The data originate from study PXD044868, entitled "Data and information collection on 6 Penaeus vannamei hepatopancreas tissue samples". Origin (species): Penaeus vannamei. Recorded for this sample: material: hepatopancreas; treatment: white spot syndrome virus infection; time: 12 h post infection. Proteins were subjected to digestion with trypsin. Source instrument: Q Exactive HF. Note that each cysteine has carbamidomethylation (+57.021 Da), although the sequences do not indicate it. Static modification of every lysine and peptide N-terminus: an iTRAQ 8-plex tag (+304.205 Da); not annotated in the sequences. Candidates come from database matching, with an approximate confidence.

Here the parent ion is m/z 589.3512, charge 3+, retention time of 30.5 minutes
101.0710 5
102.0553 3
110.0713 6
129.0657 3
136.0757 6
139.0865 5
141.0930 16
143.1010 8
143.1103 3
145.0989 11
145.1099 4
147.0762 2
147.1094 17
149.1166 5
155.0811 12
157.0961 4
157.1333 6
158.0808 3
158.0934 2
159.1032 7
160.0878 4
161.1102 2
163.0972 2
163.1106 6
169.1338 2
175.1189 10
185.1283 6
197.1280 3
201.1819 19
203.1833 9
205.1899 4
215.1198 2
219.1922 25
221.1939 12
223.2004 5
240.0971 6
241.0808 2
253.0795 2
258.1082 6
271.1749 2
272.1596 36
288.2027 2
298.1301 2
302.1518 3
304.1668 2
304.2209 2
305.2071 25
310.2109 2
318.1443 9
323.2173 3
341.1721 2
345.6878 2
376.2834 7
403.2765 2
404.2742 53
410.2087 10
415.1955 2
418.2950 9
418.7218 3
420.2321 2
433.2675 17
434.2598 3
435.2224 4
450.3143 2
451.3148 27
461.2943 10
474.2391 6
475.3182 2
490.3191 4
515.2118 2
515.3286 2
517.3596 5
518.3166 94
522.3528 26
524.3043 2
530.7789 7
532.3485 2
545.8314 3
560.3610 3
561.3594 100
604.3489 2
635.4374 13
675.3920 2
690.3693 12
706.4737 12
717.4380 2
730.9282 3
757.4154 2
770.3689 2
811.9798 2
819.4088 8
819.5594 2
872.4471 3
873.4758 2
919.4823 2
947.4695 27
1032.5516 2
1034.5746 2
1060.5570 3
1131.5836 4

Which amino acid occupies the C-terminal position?
Lysine, i.e. K.

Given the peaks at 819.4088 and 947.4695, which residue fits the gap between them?
The gap is 128.0607, which matches glutamine (Q), residue mass 128.0586.

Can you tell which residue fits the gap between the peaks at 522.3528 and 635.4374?
Gap 113.0846: leucine or isoleucine (L/I), residue mass 113.0841.

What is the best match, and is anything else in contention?
1. QEQEQIALAK	fairly high

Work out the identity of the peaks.
101.0710 = immonium Q | 102.0553 = immonium E | 433.2675 = b1 | 451.3148 = y1 | 522.3528 = y2 | 635.4374 = y3 | 690.3693 = b3 | 706.4737 = y4 | 819.4088 = b4 | 819.5594 = y5 | 947.4695 = b5 | 1032.5516 = a6 | 1060.5570 = b6 | 1131.5836 = b7

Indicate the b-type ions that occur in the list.
b1, b3, b4, b5, b6 and b7.

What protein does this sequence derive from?
Putative ribosome-binding protein 1-like isoform X11 (C7M84_012482, A0A423UA04), residues 41 to 50.

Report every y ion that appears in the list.
y1, y2, y3, y4 and y5.

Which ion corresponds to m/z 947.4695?
m/z 947.4695 = b5; the first 5 residues (QEQEQ), charge 1+.